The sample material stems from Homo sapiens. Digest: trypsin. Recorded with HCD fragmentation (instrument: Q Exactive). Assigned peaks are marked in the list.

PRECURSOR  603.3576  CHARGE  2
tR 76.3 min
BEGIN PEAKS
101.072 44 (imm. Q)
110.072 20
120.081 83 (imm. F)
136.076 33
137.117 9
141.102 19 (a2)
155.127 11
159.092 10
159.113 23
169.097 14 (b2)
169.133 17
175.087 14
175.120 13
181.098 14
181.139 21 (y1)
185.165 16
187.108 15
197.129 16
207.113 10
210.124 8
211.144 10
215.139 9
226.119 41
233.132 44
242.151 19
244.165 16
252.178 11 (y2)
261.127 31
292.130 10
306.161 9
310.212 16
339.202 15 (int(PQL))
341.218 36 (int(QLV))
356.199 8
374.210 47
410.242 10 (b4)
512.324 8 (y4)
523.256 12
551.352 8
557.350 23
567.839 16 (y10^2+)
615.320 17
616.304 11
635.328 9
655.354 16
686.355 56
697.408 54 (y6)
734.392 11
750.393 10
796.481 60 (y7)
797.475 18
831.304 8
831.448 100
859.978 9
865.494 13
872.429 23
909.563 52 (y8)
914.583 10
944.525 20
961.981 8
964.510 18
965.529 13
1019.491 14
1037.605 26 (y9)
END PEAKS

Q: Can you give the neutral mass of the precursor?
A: 1204.701 Da, found by subtracting 1.00728 from the m/z and multiplying the difference by 2.

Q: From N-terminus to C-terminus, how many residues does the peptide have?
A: Peptide length = 11 residues.

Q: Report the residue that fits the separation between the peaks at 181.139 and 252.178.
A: With a residue mass of 71.037, alanine (A) matches the gap of 71.039.

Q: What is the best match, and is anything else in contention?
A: APQLVGQFIAR[Label:13C(6)], near certain, 99%

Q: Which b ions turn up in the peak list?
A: b2 and b4.

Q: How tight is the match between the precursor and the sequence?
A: The calculated m/z comes out at 603.3585, for an error of -1.4 ppm.